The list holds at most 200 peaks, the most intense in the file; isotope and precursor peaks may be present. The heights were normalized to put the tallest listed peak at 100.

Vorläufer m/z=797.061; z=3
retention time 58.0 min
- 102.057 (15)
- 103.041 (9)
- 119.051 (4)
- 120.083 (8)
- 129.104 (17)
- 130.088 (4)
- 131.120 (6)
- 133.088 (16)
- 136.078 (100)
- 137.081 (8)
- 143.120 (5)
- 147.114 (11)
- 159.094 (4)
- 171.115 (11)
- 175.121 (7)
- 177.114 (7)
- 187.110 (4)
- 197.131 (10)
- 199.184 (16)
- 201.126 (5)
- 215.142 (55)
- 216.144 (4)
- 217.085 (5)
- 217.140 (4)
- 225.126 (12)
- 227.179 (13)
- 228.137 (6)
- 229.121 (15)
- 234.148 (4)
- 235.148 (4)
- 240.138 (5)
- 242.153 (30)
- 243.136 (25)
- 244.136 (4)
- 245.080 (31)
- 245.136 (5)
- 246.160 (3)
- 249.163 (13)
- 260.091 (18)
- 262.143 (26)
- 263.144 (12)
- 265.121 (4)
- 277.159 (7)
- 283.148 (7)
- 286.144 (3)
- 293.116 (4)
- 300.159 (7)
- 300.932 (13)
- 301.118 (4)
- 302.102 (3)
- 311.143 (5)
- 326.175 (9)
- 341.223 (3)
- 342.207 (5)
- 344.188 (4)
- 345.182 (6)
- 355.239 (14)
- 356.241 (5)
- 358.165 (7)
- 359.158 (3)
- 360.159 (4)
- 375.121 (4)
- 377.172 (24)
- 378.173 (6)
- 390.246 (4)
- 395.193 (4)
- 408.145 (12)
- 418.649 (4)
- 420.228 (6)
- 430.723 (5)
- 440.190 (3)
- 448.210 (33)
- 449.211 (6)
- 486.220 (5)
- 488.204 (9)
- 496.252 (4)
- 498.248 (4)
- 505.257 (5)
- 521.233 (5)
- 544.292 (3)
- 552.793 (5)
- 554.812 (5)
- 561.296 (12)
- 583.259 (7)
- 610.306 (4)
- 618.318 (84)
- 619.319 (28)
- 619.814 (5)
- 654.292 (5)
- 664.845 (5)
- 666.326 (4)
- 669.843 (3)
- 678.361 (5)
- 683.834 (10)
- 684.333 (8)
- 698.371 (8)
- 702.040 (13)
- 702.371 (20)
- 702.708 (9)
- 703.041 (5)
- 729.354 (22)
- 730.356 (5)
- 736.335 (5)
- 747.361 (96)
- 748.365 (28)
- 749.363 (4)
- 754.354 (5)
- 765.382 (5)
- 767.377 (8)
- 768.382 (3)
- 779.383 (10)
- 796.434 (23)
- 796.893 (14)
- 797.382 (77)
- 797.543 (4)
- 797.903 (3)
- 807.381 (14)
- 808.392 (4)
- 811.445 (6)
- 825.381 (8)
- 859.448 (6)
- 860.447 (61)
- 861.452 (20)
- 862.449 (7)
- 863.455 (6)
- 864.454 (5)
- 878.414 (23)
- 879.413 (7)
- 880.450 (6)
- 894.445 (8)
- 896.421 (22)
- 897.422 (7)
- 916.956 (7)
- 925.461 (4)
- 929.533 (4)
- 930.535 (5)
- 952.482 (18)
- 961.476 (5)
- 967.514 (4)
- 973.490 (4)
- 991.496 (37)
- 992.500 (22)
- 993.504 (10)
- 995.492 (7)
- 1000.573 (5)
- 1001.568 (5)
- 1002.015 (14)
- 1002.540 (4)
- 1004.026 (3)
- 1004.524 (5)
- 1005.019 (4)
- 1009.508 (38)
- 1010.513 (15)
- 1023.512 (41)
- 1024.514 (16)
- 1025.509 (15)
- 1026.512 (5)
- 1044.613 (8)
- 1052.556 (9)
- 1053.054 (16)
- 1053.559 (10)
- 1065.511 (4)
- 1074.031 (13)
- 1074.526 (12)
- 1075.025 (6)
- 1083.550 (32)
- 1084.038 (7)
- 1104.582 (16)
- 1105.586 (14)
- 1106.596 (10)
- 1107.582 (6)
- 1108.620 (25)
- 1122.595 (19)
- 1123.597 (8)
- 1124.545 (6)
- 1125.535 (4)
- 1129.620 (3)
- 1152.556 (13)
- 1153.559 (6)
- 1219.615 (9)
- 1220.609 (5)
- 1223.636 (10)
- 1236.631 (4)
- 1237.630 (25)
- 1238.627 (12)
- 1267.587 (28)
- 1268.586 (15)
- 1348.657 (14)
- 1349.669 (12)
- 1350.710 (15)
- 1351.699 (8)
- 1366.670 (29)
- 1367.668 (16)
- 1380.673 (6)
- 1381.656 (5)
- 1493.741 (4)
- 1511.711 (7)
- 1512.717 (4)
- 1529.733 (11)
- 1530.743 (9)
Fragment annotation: [(147.11, "y1 +K"), (262.14, "y2 +D"), (377.17, "y3 +D"), (448.21, "y4 +A"), (561.30, "y5 +L"), (618.32, "y6 +G"), (747.36, "y7 +E"), (860.45, "y8 +I"), (430.72, "y8(2+)"), (1023.51, "y9 +Y"), (1152.56, "y10 +E"), (1267.59, "y11 +D"), (1380.67, "y12 +I"), (1074.03, "y20(2+)"), (243.14, "b2 +EL"), (344.19, "b3 +T"), (825.38, "b8"), (896.42, "b9 +A"), (1009.51, "b10 +L"), (505.26, "b10(2+)"), (1122.60, "b11 +I"), (1237.63, "b12 +D"), (1366.67, "b13 +E"), (683.83, "b13(2+)"), (1529.73, "b14 +Y"), (129.10, "y1-H2O"), (130.09, "y1-NH3"), (359.16, "y3-H2O"), (729.35, "y7-H2O"), (1065.51, "y20-NH3(2+)"), (225.13, "b2-H2O"), (326.18, "b3-H2O"), (736.34, "b7-H2O"), (807.38, "b8-H2O"), (878.41, "b9-H2O"), (991.50, "b10-H2O"), (496.25, "b10-H2O(2+)"), (1104.58, "b11-H2O"), (552.79, "b11-H2O(2+)"), (1219.62, "b12-H2O"), (610.31, "b12-H2O(2+)"), (1348.66, "b13-H2O"), (1511.71, "b14-H2O"), (102.06, "a1"), (215.14, "a2"), (143.12, "internal GL-CO"), (171.12, "internal GL"), (199.18, "internal LI-CO"), (201.13, "internal ID-CO"), (217.09, "internal SE"), (227.18, "internal LI"), (229.12, "internal ID"), (242.15, "internal GLA"), (245.08, "internal DE"), (249.16, "internal YI-CO"), (265.12, "internal EY-CO"), (277.16, "internal YI"), (293.12, "internal EY"), (300.16, "internal IEG"), (302.10, "internal ADD"), (342.21, "internal LID"), (358.17, "internal IDE"), (408.15, "internal DEY"), (521.23, "internal IDEY"), (136.08, "immonium Y"), (137.08, "immonium Y M+1"), (216.14, "a2 M+1"), (244.14, "b2 M+1"), (378.17, "y3 M+1"), (449.21, "y4 M+1"), (619.32, "y6 M+1"), (684.33, "b13(2+) M+1"), (730.36, "y7-H2O M+1"), (748.37, "y7 M+1"), (749.36, "y7 M+2"), (861.45, "y8 M+1"), (862.45, "y8 M+2"), (863.46, "y8 M+3"), (879.41, "b9-H2O M+1"), (897.42, "b9 M+1"), (992.50, "b10-H2O M+1"), (993.50, "b10-H2O M+2"), (1010.51, "b10 M+1"), (1024.51, "y9 M+1"), (1025.51, "y9 M+2"), (1026.51, "y9 M+3"), (1074.53, "y20(2+) M+1"), (1075.03, "y20(2+) M+2"), (1105.59, "b11-H2O M+1"), (1106.60, "b11-H2O M+2"), (1123.60, "b11 M+1"), (1153.56, "y10 M+1"), (1220.61, "b12-H2O M+1"), (1238.63, "b12 M+1"), (1268.59, "y11 M+1"), (1349.67, "b13-H2O M+1"), (1367.67, "b13 M+1"), (1512.72, "b14-H2O M+1"), (1530.74, "b14 M+1")]
Proposed sequence: ELTSEGHAALIDEYIEGLADDK (99%)
Formula: C103H161N25O40 | Calculated mass: 2388.1333 Da | Share of listed intensity explained: 67% | Bonds covered: 16 of 21 | Measured neutral mass: 2388.161 Da

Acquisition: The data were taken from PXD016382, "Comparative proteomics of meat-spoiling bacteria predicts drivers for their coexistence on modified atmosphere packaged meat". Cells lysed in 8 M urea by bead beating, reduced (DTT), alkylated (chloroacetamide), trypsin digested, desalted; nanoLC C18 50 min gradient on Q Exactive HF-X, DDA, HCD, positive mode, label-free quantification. Experimental condition: material: bacterial cells; medium: meat simulation medium; time: exponential growth phase. The peptides come from proteins digested with trypsin. Fragmentation by HCD; spectra measured on Q Exactive HF-X.